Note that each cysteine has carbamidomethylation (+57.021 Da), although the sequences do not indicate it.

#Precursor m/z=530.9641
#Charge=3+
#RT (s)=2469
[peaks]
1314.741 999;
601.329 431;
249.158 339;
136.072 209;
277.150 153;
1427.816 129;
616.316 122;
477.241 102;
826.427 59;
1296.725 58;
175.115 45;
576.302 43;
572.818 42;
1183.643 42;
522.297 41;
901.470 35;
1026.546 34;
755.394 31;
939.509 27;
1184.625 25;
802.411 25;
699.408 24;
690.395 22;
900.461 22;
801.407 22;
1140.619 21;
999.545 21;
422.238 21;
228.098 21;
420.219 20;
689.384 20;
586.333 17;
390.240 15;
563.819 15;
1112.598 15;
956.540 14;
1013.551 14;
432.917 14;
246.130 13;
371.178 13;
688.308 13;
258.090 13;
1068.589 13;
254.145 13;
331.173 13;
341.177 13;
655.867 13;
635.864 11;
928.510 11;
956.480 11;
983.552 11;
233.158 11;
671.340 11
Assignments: 175.115 [y1] | 616.316 [y5] | 422.238 [y7++] | 956.540 [y8] | 522.297 [y9++] | 572.818 [y10++] | 601.329 [y11++] | 1314.741 [y12] | 1427.816 [y13] | 277.150 [b2] | 390.240 [b3] | 755.394 [y6-NH3] | 826.427 [y7-NH3] | 939.509 [y8-NH3] | 1026.546 [y9-NH3] | 563.819 [y10-H2O++] | 1183.643 [y11-H2O] | 1184.625 [y11-NH3] | 1296.725 [y12-H2O] | 136.072 [a1] | 249.158 [a2] | 258.090 [internal PC] | 371.178 [internal PCI]
Proposed peptide: YLLGTSLARPCIAR
ID confidence: 0.99
Modifications: only the fixed ones
Calculated monoisotopic mass: 1589.8712 Da
Mass error: -0.4 ppm
Matched intensity: 82%
Bond coverage: 9 of 13
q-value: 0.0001
Residues the ladder does not order: A8-R9, P10-A13

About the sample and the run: Proteins were proteolysed with trypsin.